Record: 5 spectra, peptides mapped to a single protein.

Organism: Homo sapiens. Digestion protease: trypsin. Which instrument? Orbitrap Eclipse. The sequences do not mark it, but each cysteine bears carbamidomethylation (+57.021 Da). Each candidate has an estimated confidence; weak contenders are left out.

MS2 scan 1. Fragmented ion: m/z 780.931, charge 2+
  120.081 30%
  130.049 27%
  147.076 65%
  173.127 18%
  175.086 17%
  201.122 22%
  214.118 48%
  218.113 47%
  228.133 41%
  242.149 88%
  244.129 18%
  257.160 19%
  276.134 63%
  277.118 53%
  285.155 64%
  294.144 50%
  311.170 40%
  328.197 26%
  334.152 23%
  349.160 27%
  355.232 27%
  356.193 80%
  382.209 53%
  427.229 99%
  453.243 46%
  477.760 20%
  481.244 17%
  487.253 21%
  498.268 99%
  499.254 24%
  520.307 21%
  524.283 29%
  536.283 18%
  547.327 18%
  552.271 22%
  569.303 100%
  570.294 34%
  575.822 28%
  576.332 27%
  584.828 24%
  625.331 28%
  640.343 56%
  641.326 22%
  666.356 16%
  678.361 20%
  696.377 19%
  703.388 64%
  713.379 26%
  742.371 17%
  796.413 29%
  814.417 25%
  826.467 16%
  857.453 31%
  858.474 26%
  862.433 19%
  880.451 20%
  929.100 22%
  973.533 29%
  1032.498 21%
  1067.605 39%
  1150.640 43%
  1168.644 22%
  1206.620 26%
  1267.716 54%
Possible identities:
#1 IQLPHNPGPITVQF: 99%
Matched peaks:
294.14: y2
858.47: y8
1206.62: y11
242.15: b2
355.23: b3
703.39: b6
857.45: b8
477.76: b9(2+)
1067.61: b10
1168.64: b11
584.83: b11(2+)
1267.72: b12
276.13: y2-18
277.12: y2-17
1150.64: b11-18
575.82: b11-18(2+)
349.16: int. PHN
120.08: F immonium

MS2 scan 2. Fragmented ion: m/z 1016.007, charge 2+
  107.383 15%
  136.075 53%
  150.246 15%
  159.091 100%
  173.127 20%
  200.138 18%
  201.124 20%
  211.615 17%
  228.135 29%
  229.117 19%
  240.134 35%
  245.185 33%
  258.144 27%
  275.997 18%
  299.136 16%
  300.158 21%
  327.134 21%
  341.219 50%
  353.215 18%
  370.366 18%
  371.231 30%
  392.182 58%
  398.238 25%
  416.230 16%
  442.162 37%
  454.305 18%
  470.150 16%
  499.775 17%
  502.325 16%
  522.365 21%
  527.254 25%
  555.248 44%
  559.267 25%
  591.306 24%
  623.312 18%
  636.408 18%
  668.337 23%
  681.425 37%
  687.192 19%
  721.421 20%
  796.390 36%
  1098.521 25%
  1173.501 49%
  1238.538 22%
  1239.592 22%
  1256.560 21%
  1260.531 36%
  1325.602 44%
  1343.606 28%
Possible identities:
#1 IDYYLQSQSSASWLGSLL: 99%
Matched peaks:
245.19: y2
502.33: y5
229.12: b2
392.18: b3
555.25: b4
668.34: b5
796.39: b6
1098.52: b9
1256.56: b11
1343.61: b12
371.23: y4-18
1325.60: b12-18
201.12: a2
527.25: a4
240.13: int. LGS-18
258.14: int. LGS
327.13: int. YY
442.16: int. DYY
136.08: Y immonium
159.09: W immonium

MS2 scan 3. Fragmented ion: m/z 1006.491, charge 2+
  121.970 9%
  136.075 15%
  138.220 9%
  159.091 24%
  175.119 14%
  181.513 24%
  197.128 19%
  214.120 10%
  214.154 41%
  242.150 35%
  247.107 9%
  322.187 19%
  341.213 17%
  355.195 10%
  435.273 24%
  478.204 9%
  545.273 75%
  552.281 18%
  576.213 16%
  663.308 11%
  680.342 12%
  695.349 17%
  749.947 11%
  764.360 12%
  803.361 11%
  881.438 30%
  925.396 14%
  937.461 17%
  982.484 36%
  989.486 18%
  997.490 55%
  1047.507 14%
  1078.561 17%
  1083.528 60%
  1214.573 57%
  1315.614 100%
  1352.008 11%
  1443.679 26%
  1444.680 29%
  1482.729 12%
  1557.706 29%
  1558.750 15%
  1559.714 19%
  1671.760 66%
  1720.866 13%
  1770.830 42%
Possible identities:
#1 QLVNNQTMTTWMEIFR: 99%
Matched peaks:
175.12: y1
322.19: y2
435.27: y3
695.35: y5
881.44: y6
982.48: y7
1083.53: y8
1214.57: y9
1315.61: y10
1443.68: y11
1557.71: y12
1671.76: y13
1770.83: y14
242.15: b2
341.21: b3
552.28: b5-17
680.34: b6-17
1559.71: b13-18
214.15: a2
997.49: parent-18(2+)
214.12: int. VN
159.09: W immonium
1444.68: y11 iso1

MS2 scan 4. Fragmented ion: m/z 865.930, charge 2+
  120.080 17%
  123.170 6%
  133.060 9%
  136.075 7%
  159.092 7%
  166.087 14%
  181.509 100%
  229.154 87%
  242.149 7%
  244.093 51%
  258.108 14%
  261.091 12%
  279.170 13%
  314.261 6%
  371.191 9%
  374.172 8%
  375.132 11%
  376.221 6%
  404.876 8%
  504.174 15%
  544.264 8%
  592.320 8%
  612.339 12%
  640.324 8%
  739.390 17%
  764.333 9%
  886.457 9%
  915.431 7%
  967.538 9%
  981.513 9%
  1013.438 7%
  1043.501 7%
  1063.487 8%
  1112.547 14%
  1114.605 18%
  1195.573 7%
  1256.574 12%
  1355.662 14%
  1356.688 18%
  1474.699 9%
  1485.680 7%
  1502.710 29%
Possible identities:
#1 DQMELFLQNHVFPL: 99%
Matched peaks:
229.15: y2
376.22: y3
612.34: y5
967.54: y8
1114.61: y9
244.09: b2
375.13: b3
504.17: b4
764.33: b6
1256.57: b10
1355.66: b11
1502.71: b12
1485.68: b12-17
242.15: int. LQ
261.09: int. ME
374.17: int. MEL
120.08: F immonium

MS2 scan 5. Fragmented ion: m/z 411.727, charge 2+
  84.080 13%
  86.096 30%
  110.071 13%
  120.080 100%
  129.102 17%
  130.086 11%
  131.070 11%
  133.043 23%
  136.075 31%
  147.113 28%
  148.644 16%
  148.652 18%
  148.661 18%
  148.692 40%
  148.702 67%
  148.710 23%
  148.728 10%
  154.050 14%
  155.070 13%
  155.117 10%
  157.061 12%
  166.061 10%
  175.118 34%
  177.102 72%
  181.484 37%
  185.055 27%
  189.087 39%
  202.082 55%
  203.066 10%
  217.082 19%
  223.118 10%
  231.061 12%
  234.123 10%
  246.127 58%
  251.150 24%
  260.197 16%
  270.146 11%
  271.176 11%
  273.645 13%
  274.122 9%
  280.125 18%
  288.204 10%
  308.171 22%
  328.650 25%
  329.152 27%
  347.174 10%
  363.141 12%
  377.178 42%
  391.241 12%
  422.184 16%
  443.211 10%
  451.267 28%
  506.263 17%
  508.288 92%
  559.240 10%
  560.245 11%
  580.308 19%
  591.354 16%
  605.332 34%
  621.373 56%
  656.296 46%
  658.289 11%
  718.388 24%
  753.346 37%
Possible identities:
#1 SNLGYLR: 99%
Matched peaks:
175.12: y1
288.20: y2
451.27: y3
508.29: y4
621.37: y5
202.08: b2
271.18: y2-17
718.39: y6-17
185.06: b2-17
86.10: L/I immonium
136.08: Y immonium

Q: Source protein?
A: Importin-8 (IPO8, O15397).

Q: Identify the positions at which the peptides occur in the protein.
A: IDYYLQSQSSASWLGSLL (134-151), QLVNNQTMTTWMEIFR (219-234), DQMELFLQNHVFPL (452-465), SNLGYLR (468-474), IQLPHNPGPITVQF (804-817).

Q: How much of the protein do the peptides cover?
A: 69 of 1037 residues (7%).